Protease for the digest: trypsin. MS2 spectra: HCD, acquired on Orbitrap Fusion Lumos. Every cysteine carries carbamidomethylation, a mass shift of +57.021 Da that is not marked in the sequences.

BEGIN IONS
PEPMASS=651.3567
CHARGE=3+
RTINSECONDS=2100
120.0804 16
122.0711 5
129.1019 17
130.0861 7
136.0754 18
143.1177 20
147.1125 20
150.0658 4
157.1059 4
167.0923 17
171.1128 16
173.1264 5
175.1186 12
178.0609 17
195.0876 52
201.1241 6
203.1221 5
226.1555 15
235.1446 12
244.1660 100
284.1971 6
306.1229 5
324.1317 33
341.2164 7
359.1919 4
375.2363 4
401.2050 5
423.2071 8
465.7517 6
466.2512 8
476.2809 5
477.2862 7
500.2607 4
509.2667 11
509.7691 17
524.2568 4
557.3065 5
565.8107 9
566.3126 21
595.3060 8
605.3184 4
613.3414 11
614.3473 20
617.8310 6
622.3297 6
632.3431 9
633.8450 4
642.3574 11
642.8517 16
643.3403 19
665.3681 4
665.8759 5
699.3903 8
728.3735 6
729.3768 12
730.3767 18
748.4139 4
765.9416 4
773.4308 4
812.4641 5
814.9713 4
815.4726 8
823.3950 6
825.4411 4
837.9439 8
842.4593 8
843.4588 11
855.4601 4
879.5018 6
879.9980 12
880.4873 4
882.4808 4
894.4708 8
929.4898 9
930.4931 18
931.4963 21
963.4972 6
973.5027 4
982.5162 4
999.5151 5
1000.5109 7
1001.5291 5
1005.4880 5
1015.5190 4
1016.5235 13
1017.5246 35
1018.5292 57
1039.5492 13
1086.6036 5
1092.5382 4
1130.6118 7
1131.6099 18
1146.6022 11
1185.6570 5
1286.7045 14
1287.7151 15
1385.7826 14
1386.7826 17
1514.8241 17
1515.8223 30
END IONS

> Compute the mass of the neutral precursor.
1951.048 Da [(m/z − 1.00728) × 3].

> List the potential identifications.
1. GHEVTVLRPSASIFVDPK 99%

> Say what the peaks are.
y2 = 244.1660, b2 = 195.0876, b3 = 324.1317, y1 = 147.1125, y1-H2O = 129.1019, a2 = 167.0923, immonium F = 120.0804, y2-H2O = 226.1555, y16(2+)+i = 879.9980, b11-NH3(2+) = 565.8107, b17-H2O(2+) = 894.4708, b4 = 423.2071, b11-NH3 = 1130.6118, y1-NH3 = 130.0861, y9 = 963.4972, y16(2+) = 879.5018, b12(2+) = 617.8310, b3-H2O = 306.1229, y12(2+)+i = 665.8759, y12(2+) = 665.3681, y15(2+) = 814.9713, y5 = 605.3184, y3 = 359.1919
Probably mixed in: GLLSSLDHTSIR, charge 2, m/z 649.86; its peaks: b2 = 171.1128, y1 = 175.1186, b3 = 284.1971, y3 = 375.2363, y4 = 476.2809, y5 = 613.3414, y9 = 1015.5190